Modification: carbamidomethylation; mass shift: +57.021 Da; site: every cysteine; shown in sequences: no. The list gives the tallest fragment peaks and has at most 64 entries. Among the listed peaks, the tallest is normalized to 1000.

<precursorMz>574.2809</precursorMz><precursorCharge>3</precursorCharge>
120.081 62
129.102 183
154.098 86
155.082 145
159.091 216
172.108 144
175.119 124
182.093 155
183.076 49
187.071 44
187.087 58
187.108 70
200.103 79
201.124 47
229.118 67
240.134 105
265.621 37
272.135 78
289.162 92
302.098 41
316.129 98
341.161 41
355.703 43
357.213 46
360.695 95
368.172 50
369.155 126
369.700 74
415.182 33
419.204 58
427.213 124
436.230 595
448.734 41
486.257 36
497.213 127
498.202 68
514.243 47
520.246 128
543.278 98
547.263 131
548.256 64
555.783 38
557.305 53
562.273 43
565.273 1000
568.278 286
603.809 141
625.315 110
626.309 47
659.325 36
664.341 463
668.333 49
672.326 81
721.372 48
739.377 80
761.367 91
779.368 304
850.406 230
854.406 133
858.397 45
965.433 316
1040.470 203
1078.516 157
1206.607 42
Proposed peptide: QAWEKLDADVEFNR - 99%
Mass error: -0.5 ppm
Backbone bonds with an ion: 12 of 13
Residues whose order the peaks leave open: Q1-A2
Fragment ions:
120.081 62 "immonium F"
129.102 183 "unassigned"
154.098 86 "unassigned"
155.082 145 "unassigned"
159.091 216 "immonium W"
172.108 144 "a(2)"
175.119 124 "y(1)"
182.093 155 "b(2)-H2O"
183.076 49 "b(2)-NH3"
187.071 44 "DA internal"
187.087 58 "unassigned"
187.108 70 "unassigned"
200.103 79 "b(2)"
201.124 47 "LD-CO internal"
229.118 67 "LD internal"
240.134 105 "unassigned"
265.621 37 "unassigned"
272.135 78 "y(2)-NH3"
289.162 92 "y(2)"
302.098 41 "DAD internal"
316.129 98 "WE internal"
341.161 41 "unassigned"
355.703 43 "unassigned"
357.213 46 "KLD internal"
360.695 95 "unassigned"
368.172 50 "b(3)-H2O"
369.155 126 "b(3)-NH3"
369.700 74 "b(6)-H2O++"
415.182 33 "LDAD internal"
419.204 58 "y(3)-NH3"
427.213 124 "b(7)-H2O++"
436.230 595 "y(3)"
448.734 41 "unassigned"
486.257 36 "EKLD internal"
497.213 127 "b(4)-H2O"
498.202 68 "b(4)-NH3"
514.243 47 "unassigned"
520.246 128 "b(9)-H2O++"
543.278 98 "unassigned"
547.263 131 "y(4)-H2O"
548.256 64 "unassigned"
555.783 38 "unassigned"
557.305 53 "WEKL internal"
562.273 43 "unassigned"
565.273 1000 "y(4)"
568.278 286 "precursor-H2O+++"
603.809 141 "y(10)++"
625.315 110 "b(5)-H2O"
626.309 47 "unassigned"
659.325 36 "y(11)-H2O++"
664.341 463 "y(5)"
668.333 49 "y(11)++"
672.326 81 "unassigned"
721.372 48 "unassigned"
739.377 80 "b(6)-NH3"
761.367 91 "y(12)++"
779.368 304 "y(6)"
850.406 230 "y(7)"
854.406 133 "b(7)-NH3"
858.397 45 "unassigned"
965.433 316 "y(8)"
1040.470 203 "b(9)-NH3"
1078.516 157 "y(9)"
1206.607 42 "y(10)"

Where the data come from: Peptides were fragmented with HCD. Source: synthetic peptides.